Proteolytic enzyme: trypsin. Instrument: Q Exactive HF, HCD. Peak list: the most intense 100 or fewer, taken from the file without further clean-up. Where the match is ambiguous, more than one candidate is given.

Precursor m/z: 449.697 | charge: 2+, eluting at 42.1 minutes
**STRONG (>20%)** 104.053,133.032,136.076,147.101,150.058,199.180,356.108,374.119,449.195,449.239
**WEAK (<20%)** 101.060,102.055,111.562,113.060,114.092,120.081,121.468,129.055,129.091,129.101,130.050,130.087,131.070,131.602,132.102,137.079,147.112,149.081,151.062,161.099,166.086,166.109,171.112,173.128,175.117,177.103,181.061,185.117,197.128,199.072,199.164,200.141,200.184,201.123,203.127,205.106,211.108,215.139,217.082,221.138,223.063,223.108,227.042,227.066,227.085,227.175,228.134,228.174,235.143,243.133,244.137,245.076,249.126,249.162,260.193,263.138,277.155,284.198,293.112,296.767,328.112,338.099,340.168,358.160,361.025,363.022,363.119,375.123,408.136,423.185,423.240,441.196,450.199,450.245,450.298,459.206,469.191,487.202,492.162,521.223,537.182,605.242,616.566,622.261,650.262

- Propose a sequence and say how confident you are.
  EDELYVM 95%

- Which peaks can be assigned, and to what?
  150.06 -> y1; 249.13 -> y2; 245.08 -> b2; 374.12 -> b3; 487.20 -> b4; 650.26 -> b5; 227.07 -> b2-H2O; 356.11 -> b3-H2O; 469.19 -> b4-H2O; 102.06 -> a1; 217.08 -> a2; 459.21 -> a4; 358.16 -> int(DEL); 521.22 -> int(DELY); 104.05 -> Imm-M; 136.08 -> Imm-Y; 137.08 -> Imm-Y M+1; 151.06 -> y1 M+1; 375.12 -> b3 M+1